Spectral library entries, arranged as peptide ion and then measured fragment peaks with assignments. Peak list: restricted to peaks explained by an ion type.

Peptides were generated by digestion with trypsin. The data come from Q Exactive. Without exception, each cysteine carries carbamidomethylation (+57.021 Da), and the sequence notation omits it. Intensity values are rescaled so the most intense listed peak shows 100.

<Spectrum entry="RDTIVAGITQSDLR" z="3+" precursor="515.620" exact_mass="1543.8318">
<moz>112.088 143.118 171.113 175.120 197.129 212.103 215.140 230.115 271.177 272.135 288.204 373.182 458.275 486.268 490.265 557.344 585.337 601.297 618.323 628.380 656.372 685.402 713.396 719.369 798.483 826.481 889.473</moz>
<intensity>7 16 6 40 9 4 19 13 5 5 100 11 15 43 27 26 40 8 23 10 12 27 100 60 28 7 4</intensity>
<assignment>"immonium R-NH3" "VA-CO internal" "VA internal" "y1" "TI-H2O internal" "TQ-H2O internal" "TI internal" "TQ internal" "y2-NH3" "b2" "y2" "b3" "a4" "b4" "y4" "a5" "b5" "y5-NH3" "y5" "a6" "b6" "a7" "b7" "y6" "a8" "b8" "y8"</assignment>
</Spectrum>
Probability: 0.99

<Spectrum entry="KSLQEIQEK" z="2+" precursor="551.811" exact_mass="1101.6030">
<moz>101.070 101.108 102.056 129.103 130.087 147.113 173.129 198.125 199.109 201.124 216.134 230.113 240.097 242.150 258.111 258.145 276.156 329.182 371.193 386.204 387.188 404.214 458.223 517.302 568.314 569.298 586.320 646.344 699.398 757.377 774.401 887.469 974.510</moz>
<intensity>20 6 12 100 26 28 20 6 4 7 3 4 5 10 25 20 8 12 21 20 15 6 9 10 6 6 7 4 5 10 9 7 24</intensity>
<assignment>"immonium Q" "a1" "immonium E" "y1-H2O" "y1-NH3" "y1" "SL-CO internal" "b2-H2O" "b2-NH3" "SL internal" "b2" "QE-CO internal" "QE-H2O internal" "LQ internal" "QE internal" "y2-H2O" "y2" "SLQ internal" "LQE internal" "y3-H2O" "y3-NH3" "y3" "SLQE internal" "y4" "b5-H2O" "b5-NH3" "b5" "y5" "b6" "y6-NH3" "y6" "y7" "y8"</assignment>
</Spectrum>
Probability: 0.99

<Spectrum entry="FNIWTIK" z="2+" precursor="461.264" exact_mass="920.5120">
<moz>120.081 129.102 130.086 147.113 159.092 187.144 200.140 215.139 228.134 234.123 245.093 260.196 262.119 300.169 361.243 547.324 660.406 757.428</moz>
<intensity>100 10 9 11 7 5 2 1 2 2 4 8 9 2 7 7 2 2</intensity>
<assignment>"immonium F" "y1-H2O" "y1-NH3" "y1" "immonium W" "TI-CO internal" "NI-CO internal" "TI internal" "NI internal" "a2" "b2-NH3" "y2" "b2" "IW internal" "y3" "y4" "y5" "y6-NH3"</assignment>
</Spectrum>
Probability: 0.99